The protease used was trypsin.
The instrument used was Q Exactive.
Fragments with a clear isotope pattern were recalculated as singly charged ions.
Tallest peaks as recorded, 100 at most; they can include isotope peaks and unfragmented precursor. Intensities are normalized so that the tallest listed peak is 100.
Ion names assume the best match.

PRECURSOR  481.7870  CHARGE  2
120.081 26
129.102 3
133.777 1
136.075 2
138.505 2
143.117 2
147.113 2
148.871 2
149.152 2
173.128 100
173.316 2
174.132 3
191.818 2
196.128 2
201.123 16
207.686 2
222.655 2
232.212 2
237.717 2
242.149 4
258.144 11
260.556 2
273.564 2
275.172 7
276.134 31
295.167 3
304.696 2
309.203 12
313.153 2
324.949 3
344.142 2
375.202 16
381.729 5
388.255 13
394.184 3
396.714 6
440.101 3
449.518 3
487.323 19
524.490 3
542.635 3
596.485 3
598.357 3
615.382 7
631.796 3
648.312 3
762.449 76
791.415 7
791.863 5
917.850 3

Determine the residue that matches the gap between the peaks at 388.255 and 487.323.
The match is valine (V): gap 99.068, residue mass 99.068.

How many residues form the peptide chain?
Peptide length = 8 residues.

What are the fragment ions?
ion	m/z
y1	147.113
y2	275.172
y3	388.255
y4	487.323
y5	615.382
y6	762.449
y6^2	381.729
b2	201.123
y1-H2O	129.102
y2-NH3	258.144
y5-NH3	598.357
a2	173.128
int(LQ)	242.149
int(FQ)	276.134
int(FQV)	375.202
F immonium	120.081
a2 iso1	174.132

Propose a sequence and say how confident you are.
SLFQVLQK [99%]

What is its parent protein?
GTP-binding protein BRASSINAZOLE INSENSITIVE PALE GREEN 2, chloroplastic (BPG2, Q8W4I6), residues 308 to 315 (other genes whose proteins hold it: 3).

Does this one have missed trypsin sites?
None.

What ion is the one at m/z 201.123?
It is b2 at m/z 201.123: the first 2 residues (SL), charge 1+.